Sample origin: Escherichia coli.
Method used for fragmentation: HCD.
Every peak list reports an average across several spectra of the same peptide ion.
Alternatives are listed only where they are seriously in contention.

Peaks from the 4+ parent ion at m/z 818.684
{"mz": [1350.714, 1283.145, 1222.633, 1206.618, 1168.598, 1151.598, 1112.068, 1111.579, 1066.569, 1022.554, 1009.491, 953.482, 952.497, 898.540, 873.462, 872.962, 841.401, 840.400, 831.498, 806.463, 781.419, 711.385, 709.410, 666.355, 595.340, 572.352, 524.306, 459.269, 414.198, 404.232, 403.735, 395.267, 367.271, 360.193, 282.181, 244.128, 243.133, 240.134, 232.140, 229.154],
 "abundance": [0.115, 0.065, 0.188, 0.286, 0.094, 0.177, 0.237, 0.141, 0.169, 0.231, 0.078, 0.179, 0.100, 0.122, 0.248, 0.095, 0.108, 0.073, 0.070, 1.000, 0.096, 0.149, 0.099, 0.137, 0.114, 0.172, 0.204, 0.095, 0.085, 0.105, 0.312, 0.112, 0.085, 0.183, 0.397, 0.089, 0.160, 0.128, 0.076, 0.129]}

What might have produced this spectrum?
APILEALNDLGYEKPSPIQAECIPHLLNGR
Conf.: near certain, 99%
Alternative assignments: none in contention

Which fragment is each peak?
806.463 y7+, 282.181 b3+, 403.735 y7++, 1112.068 y20++ M+1, 1022.554 y9+, 524.306 b5+, 1222.633 y11+, 1151.598 y10+, 572.352 y5+, 243.133 LE internal, 1111.579 y20++, 595.340 b6+, 395.267 b4+, 404.232 y7++ M+1, 709.410 y6+, 872.962 y16++, 459.269 y4+, 367.271 a4+, 414.198 ALND internal, 232.140 y2+